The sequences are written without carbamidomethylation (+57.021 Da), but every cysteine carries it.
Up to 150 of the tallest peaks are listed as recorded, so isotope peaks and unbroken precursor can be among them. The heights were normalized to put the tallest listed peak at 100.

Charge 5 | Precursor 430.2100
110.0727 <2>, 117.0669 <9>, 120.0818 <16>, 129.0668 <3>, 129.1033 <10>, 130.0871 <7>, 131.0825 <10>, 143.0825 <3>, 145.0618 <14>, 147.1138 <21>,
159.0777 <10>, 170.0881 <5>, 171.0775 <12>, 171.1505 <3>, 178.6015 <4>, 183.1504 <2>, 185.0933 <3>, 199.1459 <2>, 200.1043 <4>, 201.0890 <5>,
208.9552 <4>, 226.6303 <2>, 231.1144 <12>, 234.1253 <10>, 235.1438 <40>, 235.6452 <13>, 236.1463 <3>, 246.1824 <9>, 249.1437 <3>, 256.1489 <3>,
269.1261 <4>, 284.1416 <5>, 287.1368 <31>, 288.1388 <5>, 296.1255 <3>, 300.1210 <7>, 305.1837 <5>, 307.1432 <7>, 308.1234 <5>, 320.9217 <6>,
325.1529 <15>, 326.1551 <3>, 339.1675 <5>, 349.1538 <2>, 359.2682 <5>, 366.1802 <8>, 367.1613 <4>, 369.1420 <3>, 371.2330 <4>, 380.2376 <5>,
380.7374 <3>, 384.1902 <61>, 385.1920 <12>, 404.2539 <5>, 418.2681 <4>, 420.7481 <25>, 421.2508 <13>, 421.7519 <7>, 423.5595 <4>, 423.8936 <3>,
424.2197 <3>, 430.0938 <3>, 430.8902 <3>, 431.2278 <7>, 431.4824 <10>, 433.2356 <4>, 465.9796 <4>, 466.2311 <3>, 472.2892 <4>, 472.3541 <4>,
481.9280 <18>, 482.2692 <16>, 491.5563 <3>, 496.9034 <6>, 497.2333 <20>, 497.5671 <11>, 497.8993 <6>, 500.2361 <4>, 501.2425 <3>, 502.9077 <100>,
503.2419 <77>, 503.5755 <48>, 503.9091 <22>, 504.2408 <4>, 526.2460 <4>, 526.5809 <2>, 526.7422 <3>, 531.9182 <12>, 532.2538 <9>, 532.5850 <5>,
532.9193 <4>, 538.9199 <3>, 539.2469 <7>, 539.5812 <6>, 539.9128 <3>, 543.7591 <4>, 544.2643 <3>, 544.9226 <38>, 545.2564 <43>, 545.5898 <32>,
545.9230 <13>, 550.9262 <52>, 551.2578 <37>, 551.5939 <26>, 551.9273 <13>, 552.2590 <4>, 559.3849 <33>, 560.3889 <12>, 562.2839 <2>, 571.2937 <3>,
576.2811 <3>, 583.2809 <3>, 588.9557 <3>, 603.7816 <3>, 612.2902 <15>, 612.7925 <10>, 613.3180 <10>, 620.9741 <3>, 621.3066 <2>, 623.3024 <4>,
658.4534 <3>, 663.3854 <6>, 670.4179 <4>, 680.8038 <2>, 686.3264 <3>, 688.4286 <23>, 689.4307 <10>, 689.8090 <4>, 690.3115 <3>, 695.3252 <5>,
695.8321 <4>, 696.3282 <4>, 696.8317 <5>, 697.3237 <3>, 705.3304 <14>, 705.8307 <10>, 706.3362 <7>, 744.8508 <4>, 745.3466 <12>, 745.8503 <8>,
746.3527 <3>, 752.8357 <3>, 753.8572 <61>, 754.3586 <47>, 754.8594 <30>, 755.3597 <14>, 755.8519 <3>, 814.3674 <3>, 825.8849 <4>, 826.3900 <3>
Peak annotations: imm. H 110.0727; int GS-CO 117.0669; a2 131.0825; int GS 145.0618; b2 159.0777; int SP 185.0933; b3-H2O 269.1261; b3 287.1368; b3 M+1 288.1388; b4-H2O 366.1802; b4-NH3 367.1613; b4 384.1902; b4 M+1 385.1920; y13³⁺ 502.9077; y13³⁺ M+1 503.2419; y13³⁺ M+2 503.5755; y13³⁺ M+3 503.9091; y14³⁺ 531.9182; y14³⁺ M+1 532.2538; y14³⁺ M+2 532.5850; y14³⁺ M+3 532.9193; y10²⁺ 543.7591; y10²⁺ M+1 544.2643; y15³⁺ 550.9262; y15³⁺ M+1 551.2578; y15³⁺ M+2 551.5939; y15³⁺ M+3 551.9273; y11-NH3²⁺ 603.7816; y11²⁺ 612.2902; y11²⁺ M+1 612.7925; y17³⁺ 620.9741; y17³⁺ M+1 621.3066; b7-H2O 623.3024; b13-NH3²⁺ 695.3252; b13-NH3²⁺ M+1 695.8321; b13-NH3²⁺ M+2 696.3282; y12-NH3²⁺ 696.8317; y12²⁺ 705.3304; y12²⁺ M+1 705.8307; y12²⁺ M+2 706.3362; y13-H2O²⁺ 744.8508; y13-NH3²⁺ 745.3466; y13-NH3²⁺ M+1 745.8503; y13-NH3²⁺ M+2 746.3527; y13²⁺ 753.8572; y13²⁺ M+1 754.3586; y13²⁺ M+2 754.8594; y13²⁺ M+3 755.3597; y15²⁺ 825.8849; y15²⁺ M+1 826.3900
ID: SAQPLGSPWHCGKAPETVQP
Posterior probability: 0.90
Also possible: none
Molecular formula: C94H143N27O29S | Error: -6.0 ppm | Intensity explained: 53% | Protein: SHC-transforming protein 4 (SHC4, Q6S5L8) | Location: 483-502 | Taxon: Homo sapiens | Stretches of unproven order: S1-A2, C11-P20

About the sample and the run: Species: Homo sapiens. Fragmentation: HCD.